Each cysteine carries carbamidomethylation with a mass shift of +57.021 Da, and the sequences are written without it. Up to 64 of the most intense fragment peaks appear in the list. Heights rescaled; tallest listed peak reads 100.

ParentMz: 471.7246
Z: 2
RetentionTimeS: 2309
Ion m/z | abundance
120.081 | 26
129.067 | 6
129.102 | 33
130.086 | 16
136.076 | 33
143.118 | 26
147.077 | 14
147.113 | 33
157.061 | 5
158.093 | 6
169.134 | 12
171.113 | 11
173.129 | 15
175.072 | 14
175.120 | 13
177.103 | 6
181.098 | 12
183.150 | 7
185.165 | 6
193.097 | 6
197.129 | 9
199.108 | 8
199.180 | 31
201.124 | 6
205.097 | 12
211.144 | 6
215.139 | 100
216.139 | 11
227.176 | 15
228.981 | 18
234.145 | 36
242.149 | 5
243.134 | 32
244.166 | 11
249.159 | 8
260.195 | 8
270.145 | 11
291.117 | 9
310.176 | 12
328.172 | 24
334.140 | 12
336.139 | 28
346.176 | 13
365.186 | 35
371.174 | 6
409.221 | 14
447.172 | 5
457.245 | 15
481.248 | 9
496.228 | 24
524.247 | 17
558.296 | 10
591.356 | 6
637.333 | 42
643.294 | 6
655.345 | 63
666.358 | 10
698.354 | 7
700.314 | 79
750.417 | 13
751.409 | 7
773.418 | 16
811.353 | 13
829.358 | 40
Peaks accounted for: 147.11 = y1 +K, 234.15 = y2 +S, 365.19 = y3 +M, 496.23 = y4 +M, 643.29 = y5 +F, 700.31 = y6 +G, 829.36 = y7 +E, 243.13 = b2 +LE, 129.10 = y1-H2O, 130.09 = y1-NH3, 811.35 = y7-H2O, 215.14 = a2, 334.14 = EGF internal, 336.14 = GFM internal, 120.08 = F immonium, 216.14 = a2 iso1
Best candidate: LEGFMMSK [0.99]
Elemental formula: C41H67N9O12S2
Monoisotopic mass: 941.4351 Da
Explained intensity: 45%
Bonds covered: 7 of 7
Observed mass: 941.435 Da
Stretches of unproven order: none

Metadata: The protein sample was treated with trypsin for digestion. Acquired on Orbitrap Exploris 480 with HCD.